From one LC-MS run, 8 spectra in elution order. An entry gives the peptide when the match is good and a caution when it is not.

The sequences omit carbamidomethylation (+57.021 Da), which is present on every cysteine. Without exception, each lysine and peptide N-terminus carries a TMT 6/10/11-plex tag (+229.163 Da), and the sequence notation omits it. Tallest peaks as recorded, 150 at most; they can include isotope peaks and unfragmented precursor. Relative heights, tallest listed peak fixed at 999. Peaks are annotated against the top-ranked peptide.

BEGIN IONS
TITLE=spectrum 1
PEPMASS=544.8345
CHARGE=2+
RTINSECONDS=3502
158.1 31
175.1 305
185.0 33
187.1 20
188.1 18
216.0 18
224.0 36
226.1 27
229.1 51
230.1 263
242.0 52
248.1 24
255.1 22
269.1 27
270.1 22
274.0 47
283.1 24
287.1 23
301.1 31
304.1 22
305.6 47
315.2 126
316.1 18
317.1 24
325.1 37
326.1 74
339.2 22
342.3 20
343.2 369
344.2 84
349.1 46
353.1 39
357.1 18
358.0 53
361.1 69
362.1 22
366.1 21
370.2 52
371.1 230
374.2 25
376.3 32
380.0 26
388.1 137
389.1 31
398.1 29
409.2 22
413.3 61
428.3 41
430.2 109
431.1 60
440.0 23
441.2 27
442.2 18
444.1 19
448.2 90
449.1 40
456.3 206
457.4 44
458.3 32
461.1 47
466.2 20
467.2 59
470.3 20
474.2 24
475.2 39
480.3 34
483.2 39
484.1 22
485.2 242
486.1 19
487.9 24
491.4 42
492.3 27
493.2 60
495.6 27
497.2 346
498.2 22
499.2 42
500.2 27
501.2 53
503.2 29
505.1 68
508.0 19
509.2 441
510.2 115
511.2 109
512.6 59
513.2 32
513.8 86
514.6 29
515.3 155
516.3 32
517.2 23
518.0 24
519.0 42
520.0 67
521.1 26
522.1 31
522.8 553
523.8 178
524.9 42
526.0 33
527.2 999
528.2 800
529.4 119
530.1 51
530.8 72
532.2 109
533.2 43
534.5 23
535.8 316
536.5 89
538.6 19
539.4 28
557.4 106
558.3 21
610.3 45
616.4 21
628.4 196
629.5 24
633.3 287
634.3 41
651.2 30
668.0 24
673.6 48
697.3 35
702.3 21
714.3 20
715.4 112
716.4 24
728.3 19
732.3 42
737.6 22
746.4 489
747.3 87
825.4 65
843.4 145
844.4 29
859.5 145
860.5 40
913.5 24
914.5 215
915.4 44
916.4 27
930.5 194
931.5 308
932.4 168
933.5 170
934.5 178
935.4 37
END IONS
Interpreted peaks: 175.1 [y1] | 374.2 [y3] | 532.2 [y5] | 633.3 [y6] | 746.4 [y7] | 343.2 [b1] | 456.3 [b2] | 557.4 [b3] | 628.4 [b4] | 715.4 [b5] | 843.4 [b6] | 914.5 [b7] | 158.1 [y1-NH3] | 539.4 [b3-H2O] | 315.2 [a1] | 428.3 [a2] | 535.8 [prec-H2O^2+] | 457.4 [b2 iso1] | 533.2 [y5 iso1] | 558.3 [b3 iso1] | 629.5 [b4 iso1] | 634.3 [y6 iso1] | 716.4 [b5 iso1] | 747.3 [y7 iso1] | 844.4 [b6 iso1] | 915.4 [b7 iso1]
Proposed peptides:
#1 LLTASQAR - 95%

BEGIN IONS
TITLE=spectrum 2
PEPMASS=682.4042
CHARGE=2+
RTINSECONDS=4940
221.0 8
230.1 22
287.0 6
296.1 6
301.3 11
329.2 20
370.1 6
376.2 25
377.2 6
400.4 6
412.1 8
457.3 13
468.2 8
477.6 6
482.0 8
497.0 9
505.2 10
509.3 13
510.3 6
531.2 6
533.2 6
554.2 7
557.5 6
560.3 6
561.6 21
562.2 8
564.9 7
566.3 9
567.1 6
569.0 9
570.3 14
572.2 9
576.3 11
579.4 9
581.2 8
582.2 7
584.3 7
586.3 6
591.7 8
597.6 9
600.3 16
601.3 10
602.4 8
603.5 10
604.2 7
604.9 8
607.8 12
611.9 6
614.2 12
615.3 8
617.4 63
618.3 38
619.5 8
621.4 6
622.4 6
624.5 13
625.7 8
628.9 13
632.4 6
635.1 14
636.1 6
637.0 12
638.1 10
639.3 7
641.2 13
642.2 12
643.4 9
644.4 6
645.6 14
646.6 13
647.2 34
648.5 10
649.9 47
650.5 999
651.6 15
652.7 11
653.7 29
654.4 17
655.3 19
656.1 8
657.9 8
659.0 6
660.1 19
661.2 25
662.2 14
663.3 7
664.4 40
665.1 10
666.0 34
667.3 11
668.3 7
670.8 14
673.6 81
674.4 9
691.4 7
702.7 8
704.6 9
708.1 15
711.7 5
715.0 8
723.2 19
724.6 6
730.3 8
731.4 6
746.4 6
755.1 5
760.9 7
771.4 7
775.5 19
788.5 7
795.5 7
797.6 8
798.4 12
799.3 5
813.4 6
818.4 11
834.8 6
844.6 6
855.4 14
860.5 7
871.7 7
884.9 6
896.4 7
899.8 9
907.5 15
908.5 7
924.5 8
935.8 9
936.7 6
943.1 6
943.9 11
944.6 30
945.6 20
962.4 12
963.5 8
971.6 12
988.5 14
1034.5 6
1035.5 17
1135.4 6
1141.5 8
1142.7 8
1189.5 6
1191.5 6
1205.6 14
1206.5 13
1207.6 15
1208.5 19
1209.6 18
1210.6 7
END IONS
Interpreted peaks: 376.2 [y1] | 647.2 [y4] | 673.6 [prec-H2O^2+] | 377.2 [y1 iso1]
Proposed peptides:
#1 VQLM[Oxidation]AAEK - 90%

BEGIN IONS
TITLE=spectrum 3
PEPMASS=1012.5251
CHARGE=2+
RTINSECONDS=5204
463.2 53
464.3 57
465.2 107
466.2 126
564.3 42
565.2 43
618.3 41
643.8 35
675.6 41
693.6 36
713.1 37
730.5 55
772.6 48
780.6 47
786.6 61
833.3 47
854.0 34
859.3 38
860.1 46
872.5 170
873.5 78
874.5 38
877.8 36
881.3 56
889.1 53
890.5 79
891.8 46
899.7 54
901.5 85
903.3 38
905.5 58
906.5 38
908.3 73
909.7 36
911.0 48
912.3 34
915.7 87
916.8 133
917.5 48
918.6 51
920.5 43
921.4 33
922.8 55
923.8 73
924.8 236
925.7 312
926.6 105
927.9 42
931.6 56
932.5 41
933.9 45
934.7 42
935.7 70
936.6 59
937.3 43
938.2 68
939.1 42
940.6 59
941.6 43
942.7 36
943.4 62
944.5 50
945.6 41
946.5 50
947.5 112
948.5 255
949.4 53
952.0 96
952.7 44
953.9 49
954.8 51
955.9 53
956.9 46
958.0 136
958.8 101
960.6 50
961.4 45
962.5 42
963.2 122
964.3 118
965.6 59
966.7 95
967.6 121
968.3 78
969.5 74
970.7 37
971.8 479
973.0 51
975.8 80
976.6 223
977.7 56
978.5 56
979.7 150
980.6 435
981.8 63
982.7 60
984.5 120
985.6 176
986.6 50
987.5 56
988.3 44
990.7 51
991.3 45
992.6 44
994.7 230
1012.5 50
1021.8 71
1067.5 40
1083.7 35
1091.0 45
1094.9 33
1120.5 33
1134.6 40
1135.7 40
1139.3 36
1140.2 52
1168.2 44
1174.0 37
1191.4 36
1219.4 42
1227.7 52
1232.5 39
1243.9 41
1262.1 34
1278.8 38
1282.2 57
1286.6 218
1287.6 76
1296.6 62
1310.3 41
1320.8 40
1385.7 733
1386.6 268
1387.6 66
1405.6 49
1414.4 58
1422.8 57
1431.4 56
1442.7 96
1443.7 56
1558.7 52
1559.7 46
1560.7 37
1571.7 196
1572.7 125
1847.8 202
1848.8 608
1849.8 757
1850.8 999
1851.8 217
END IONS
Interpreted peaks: no ion series assigned
Proposed peptides: unidentified

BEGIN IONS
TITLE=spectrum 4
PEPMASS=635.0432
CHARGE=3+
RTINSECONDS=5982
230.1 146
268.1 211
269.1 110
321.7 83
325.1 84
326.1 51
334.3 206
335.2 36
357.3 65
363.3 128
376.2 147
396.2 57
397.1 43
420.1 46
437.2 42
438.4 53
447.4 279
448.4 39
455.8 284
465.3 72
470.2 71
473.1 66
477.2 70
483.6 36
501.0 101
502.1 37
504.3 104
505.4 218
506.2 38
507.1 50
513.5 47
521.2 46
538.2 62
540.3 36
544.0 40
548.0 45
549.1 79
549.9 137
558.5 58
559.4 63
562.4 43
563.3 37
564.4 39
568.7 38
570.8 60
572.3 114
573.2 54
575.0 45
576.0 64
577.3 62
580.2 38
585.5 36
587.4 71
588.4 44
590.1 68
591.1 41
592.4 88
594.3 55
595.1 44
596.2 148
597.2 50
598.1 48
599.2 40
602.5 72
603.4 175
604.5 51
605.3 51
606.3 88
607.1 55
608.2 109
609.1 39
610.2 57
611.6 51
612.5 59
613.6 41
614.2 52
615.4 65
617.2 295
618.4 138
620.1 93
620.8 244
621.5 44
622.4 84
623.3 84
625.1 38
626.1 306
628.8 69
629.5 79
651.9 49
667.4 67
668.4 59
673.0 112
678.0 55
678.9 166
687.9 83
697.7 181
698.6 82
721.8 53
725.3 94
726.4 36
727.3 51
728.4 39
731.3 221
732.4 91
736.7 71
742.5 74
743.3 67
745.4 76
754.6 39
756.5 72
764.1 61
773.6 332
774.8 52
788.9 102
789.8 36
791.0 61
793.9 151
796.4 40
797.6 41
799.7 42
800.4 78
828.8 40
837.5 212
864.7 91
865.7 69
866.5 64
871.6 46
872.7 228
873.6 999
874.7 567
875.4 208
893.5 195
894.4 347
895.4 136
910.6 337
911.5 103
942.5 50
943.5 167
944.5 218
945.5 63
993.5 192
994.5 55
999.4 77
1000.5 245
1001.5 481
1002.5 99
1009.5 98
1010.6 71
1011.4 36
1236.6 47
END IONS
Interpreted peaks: 376.2 [y1] | 742.5 [y4] | 910.6 [y6] | 455.8 [y6^2+] | 1009.5 [y7] | 505.4 [y7^2+] | 622.4 [y9^2+] | 673.0 [y10^2+] | 793.9 [y12^2+] | 559.4 [b3] | 731.3 [b5] | 894.4 [b6] | 993.5 [b7] | 572.3 [b9-H2O^2+] | 732.4 [b5 iso1] | 895.4 [b6 iso1] | 911.5 [y6 iso1] | 994.5 [b7 iso1] | 1010.6 [y7 iso1]
Proposed peptides:
#1 SNQTAYVPAPLRK - 90%

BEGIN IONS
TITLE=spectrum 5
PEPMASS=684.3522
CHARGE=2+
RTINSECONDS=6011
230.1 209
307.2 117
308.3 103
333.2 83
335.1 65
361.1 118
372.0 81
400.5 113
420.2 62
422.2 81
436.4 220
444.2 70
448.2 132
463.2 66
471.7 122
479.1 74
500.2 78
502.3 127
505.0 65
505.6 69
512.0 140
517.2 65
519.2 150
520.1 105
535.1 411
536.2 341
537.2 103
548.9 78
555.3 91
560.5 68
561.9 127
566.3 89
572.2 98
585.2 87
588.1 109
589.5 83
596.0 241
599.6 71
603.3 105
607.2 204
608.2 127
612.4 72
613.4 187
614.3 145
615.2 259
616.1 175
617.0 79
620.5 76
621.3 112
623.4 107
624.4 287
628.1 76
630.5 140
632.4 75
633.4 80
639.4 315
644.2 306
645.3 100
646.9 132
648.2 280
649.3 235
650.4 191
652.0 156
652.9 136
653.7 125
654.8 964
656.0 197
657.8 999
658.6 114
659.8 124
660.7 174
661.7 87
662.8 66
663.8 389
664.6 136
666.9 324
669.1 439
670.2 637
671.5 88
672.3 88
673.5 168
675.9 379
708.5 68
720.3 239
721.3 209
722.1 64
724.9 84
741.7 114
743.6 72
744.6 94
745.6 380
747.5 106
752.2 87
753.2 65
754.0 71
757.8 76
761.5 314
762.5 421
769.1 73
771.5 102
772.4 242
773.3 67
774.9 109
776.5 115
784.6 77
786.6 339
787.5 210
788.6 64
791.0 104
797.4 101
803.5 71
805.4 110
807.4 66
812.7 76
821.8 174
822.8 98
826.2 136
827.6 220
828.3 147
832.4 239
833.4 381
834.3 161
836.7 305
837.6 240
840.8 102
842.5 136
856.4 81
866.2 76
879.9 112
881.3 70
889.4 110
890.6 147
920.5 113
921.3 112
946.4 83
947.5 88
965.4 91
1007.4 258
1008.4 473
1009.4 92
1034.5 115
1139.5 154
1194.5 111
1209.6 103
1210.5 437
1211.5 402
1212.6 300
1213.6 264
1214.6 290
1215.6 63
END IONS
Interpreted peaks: 335.1 [y2] | 422.2 [y3] | 479.1 [y4] | 536.2 [y5] | 607.2 [y6] | 720.3 [y7] | 833.4 [y8] | 920.5 [y9] | 1007.4 [y10] | 361.1 [b1] | 448.2 [b2] | 535.1 [b3] | 648.2 [b4] | 761.5 [b5] | 832.4 [b6] | 889.4 [b7] | 946.4 [b8] | 517.2 [b3-H2O] | 333.2 [a1] | 420.2 [a2] | 537.2 [y5 iso1] | 834.3 [y8 iso1]
Proposed peptides:
#1 MSSILAGGSCR - 90%

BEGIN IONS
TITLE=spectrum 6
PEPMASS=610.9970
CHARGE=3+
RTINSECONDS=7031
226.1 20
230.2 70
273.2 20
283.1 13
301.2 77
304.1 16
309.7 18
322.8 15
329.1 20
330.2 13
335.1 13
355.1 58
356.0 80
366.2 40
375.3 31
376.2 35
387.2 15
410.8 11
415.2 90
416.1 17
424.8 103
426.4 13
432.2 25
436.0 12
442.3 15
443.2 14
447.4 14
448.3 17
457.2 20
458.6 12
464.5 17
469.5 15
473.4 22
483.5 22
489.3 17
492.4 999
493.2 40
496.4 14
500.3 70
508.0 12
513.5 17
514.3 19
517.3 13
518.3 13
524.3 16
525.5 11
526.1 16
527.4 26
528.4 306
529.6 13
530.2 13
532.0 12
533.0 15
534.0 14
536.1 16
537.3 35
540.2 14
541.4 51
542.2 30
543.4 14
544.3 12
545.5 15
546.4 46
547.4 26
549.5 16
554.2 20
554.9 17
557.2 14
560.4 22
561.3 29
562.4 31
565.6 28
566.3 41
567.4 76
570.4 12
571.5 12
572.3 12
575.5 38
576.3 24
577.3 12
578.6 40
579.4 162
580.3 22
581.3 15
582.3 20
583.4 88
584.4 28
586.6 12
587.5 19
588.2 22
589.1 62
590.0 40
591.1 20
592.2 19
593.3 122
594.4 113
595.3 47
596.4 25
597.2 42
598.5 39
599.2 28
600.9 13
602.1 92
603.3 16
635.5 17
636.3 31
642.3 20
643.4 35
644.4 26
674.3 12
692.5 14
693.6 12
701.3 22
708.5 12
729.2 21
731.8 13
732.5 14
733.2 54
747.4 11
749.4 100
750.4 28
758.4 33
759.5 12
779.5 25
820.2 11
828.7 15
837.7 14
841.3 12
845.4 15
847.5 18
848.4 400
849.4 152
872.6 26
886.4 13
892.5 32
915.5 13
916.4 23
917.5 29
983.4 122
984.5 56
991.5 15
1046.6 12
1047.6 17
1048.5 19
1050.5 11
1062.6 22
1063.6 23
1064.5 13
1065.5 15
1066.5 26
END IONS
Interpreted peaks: 701.3 [y6] | 758.4 [y7] | 983.4 [y9] | 492.4 [y9^2+] | 301.2 [b1] | 636.3 [b4] | 749.4 [b5] | 848.4 [b6] | 424.8 [b6^2+] | 528.4 [b8-H2O^2+] | 750.4 [b5 iso1] | 759.5 [y7 iso1] | 849.4 [b6 iso1] | 984.5 [y9 iso1]
Proposed peptides:
#1 AM[Oxidation]STLVPQGGPVLCR - 99%

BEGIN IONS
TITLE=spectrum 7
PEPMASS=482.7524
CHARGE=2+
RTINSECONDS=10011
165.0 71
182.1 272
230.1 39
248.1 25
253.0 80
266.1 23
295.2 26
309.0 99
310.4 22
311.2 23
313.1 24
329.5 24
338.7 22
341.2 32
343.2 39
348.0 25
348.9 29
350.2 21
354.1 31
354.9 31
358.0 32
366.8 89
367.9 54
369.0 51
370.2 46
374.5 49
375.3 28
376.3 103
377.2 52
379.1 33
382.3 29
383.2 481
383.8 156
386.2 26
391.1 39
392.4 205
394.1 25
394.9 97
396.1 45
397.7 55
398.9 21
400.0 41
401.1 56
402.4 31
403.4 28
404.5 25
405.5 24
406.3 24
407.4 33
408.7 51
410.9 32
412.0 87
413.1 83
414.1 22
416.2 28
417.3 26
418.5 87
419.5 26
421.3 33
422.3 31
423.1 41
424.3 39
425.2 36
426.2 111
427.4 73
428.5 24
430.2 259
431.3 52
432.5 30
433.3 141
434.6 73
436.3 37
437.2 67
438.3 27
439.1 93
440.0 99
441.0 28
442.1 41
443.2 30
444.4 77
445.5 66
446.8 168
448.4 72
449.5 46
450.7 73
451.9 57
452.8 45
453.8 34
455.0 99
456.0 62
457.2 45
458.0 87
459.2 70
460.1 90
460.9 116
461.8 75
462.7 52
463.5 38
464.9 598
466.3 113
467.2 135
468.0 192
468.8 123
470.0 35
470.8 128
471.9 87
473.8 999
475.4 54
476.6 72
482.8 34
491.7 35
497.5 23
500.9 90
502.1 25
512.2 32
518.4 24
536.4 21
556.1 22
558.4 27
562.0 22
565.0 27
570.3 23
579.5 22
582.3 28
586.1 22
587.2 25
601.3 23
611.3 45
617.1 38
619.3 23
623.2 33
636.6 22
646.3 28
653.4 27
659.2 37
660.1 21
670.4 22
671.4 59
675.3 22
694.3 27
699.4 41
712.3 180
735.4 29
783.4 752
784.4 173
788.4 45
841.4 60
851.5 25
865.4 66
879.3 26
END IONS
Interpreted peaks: no ion series assigned
Proposed peptides: no confident match

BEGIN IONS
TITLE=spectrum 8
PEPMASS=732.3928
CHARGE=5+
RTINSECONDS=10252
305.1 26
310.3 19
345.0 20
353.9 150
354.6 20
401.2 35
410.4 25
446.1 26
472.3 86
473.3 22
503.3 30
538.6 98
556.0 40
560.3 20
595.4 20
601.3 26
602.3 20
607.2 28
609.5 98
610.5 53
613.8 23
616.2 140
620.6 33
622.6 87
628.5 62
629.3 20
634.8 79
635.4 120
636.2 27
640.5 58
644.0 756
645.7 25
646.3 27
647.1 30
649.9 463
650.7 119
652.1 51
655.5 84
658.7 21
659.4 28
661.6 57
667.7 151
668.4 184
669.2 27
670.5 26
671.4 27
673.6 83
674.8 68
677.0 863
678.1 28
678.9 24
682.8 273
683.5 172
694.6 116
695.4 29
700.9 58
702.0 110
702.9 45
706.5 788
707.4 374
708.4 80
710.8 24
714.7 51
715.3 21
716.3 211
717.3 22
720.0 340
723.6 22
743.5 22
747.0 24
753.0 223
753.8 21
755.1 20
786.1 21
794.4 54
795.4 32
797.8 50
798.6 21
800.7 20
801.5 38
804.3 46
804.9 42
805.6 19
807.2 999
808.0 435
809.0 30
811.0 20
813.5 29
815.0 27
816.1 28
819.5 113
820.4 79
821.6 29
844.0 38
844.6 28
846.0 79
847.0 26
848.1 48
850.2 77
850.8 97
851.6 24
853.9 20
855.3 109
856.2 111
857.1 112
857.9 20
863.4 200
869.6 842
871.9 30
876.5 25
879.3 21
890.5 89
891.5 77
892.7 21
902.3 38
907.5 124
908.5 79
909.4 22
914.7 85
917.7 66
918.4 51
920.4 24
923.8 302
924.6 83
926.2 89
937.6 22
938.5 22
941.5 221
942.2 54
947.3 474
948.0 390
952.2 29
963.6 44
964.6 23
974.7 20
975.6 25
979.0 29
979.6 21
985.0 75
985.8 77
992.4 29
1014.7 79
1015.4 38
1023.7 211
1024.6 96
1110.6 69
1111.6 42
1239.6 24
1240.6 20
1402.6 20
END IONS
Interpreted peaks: no ion series assigned
Proposed peptides: no peptide assigned

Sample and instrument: Sample from Mus musculus. For digestion, trypsin was used. Run on Orbitrap Fusion Lumos, fragmented with CID. The fragment scans are low resolution (about ±0.5 m/z).